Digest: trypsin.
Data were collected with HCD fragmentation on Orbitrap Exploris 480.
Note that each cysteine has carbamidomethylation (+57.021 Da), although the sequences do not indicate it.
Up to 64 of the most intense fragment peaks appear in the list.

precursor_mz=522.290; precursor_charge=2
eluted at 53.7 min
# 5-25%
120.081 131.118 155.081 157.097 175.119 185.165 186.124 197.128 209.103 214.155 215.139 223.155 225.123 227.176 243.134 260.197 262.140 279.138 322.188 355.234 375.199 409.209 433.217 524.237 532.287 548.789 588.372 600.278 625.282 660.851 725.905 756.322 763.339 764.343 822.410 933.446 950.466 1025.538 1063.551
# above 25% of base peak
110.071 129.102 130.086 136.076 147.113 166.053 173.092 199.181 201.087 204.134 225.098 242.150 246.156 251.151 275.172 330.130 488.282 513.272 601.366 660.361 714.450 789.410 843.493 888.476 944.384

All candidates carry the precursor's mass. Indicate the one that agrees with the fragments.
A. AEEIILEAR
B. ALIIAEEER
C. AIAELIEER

Pick A, AEEIILEAR. b and y ions with a match: 9 for A, 1 for B and 1 for C.

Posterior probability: 0.99
Matched peaks:
a2 173.09
y1 175.12
b2 201.09
y2 246.16
b3 330.13
y3 375.20
y4 488.28
y5 601.37
y6 714.45
y7 843.49
Another precursor seems to contribute: ILQIAHVESANIAGK, 3+, precursor 521.97. Ions: y1 147.11, y2 204.13, b2 227.18, y3 275.17, b3 355.23, y8 789.41, y9 888.48, y10 1025.54